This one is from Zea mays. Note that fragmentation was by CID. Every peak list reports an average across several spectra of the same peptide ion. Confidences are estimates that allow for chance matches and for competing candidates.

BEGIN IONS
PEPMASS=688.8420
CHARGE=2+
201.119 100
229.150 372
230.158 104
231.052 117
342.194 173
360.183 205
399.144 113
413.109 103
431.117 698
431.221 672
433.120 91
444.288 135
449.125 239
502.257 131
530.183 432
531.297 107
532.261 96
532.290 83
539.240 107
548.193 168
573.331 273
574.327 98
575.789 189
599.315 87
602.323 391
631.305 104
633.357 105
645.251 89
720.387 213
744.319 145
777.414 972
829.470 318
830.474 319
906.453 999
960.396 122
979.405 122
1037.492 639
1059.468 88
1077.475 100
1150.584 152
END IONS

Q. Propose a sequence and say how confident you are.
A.
* DDMSVPVYAVAPL | 99%

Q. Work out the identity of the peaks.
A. 229.15 [y2]; 633.36 [y6]; 829.47 [y8]; 449.13 [b4]; 548.19 [b5]; 645.25 [b6]; 744.32 [b7]; 1077.48 [b10]; 431.12 [b4-H2O]; 530.18 [b5-H2O]; 960.40 [b9-H2O]; 1059.47 [b10-H2O]; 360.18 [int. PVY]; 431.22 [int. PVYA]; 230.16 [y2+i]; 830.47 [y8+i]

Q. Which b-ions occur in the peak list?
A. b4, b5, b6, b7 and b10.

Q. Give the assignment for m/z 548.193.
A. The peak at m/z 548.193 comes from b5, that is, the first 5 residues (DDMSV), charge 1+.